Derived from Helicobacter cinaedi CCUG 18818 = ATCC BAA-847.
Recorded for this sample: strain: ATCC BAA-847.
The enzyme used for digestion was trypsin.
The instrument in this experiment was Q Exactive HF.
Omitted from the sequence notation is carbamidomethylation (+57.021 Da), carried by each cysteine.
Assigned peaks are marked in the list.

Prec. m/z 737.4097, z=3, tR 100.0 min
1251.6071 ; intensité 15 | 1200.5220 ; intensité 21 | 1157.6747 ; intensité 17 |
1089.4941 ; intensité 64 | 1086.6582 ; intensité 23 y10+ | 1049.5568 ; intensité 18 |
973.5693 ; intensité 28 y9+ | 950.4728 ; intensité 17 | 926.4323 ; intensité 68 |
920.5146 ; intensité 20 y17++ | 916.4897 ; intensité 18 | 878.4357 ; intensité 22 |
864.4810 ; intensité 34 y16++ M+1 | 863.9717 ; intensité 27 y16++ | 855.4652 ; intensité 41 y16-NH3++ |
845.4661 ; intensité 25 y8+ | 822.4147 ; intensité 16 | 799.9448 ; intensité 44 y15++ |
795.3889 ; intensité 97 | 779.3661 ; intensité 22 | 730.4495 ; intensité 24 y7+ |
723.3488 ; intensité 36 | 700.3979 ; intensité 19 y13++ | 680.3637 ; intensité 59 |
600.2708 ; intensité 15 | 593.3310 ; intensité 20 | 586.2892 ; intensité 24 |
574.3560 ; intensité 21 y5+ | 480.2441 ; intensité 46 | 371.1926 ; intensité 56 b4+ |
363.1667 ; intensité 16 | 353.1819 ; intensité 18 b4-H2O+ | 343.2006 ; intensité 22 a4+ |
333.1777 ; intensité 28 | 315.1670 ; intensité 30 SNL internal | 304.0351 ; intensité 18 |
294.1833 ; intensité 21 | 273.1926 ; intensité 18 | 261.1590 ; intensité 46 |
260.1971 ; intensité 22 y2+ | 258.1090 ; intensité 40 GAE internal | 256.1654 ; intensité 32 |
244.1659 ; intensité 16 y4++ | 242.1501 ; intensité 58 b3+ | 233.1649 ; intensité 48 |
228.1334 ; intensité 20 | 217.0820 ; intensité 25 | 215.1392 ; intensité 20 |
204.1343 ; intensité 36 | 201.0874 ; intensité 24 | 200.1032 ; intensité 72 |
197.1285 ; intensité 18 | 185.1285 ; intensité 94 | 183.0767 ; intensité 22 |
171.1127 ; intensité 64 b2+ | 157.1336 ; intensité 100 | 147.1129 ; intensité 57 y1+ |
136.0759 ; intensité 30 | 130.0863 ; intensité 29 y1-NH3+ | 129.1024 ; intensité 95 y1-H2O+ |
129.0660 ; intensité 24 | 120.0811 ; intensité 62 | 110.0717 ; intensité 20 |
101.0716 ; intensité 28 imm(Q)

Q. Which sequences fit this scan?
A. LGAEIQAQNQALKDGVSNLLK, confident, 99%

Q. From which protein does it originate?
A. Uncharacterized protein (HCBAA847_2127, A0AAI8QI24), residues 80 to 100.

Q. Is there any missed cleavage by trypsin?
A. Missed cleavage count: 1; located after K13.